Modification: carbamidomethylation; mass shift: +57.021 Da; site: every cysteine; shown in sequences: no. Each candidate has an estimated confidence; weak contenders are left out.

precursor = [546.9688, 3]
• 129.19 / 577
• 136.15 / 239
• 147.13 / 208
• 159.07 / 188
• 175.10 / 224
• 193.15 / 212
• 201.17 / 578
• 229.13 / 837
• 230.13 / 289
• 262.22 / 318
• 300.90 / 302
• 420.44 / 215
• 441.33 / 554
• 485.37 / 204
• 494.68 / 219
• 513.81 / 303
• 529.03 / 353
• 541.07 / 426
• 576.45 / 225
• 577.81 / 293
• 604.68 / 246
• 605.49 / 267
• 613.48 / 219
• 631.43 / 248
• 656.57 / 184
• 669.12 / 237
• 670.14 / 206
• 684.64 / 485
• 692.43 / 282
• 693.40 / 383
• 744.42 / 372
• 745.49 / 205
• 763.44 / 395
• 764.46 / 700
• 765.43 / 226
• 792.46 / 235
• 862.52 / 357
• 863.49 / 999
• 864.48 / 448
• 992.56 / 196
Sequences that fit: {"SAINVKPLTDDRGPR": 0.99}
Elemental formula: C69H119N23O23; Calculated mass: 1637.8849 Da; Error: -0.2 ppm; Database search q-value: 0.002; Protein: DUF985 domain-containing protein (A0A913X709); Protein positions: 26-40
Peak identities: 159.07 is b2 | 175.10 is y1 | 300.90 is y5^2+ | 485.37 is y4 or b5 | 494.68 is y13^3+ | 513.81 is y9^2+ | 541.07 is p-18^3+ | 577.81 is b11^2+ or y10^2+ | 613.48 is b6 | 684.64 is y12^2+ or b13^2+ | 692.43 is b7-18

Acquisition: Organism of origin: Exaiptasia diaphana. The protease used was trypsin. Instrument used: Orbitrap Fusion Lumos. Fragmentation used: HCD. Fragments were measured at unit resolution, so match them within 0.5 m/z.